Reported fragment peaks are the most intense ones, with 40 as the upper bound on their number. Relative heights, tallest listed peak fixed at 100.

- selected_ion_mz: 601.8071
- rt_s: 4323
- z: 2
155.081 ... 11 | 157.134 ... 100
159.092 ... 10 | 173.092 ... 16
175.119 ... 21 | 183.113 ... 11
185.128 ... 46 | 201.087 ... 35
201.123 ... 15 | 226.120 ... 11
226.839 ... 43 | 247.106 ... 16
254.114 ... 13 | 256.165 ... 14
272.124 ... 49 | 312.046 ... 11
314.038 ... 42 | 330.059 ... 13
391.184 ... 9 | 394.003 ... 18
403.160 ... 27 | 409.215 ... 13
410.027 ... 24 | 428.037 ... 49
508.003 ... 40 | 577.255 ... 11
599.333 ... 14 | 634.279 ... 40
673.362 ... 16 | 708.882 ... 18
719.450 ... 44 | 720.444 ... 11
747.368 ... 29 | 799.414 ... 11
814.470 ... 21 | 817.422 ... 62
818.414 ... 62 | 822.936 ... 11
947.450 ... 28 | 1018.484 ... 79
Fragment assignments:
a2	157.134
W immonium	159.092
b2	185.128
int. AEA-H2O	254.114
b3	256.165
int. AEA	272.124
y3	391.184
y4	577.255
y5	634.279
y6	747.368
y7	818.414
y8	947.450
y9	1018.484
Candidate: AIAEALGWEDK - 99%
Modifications: none
Calculated monoisotopic mass: 1201.5979 Da
Share of listed intensity explained: 44%
Source protein: GTPase Obg (obg, Q8X9K7)
Location: 299-309
Taxon: Escherichia coli
Measured neutral mass: 1201.600 Da

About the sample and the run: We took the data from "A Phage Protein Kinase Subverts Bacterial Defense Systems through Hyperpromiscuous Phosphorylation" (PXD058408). Material from Escherichia coli was analysed. Conditions of this sample: material: cells. Protease for the digest: trypsin. The spectra were recorded with HCD fragmentation.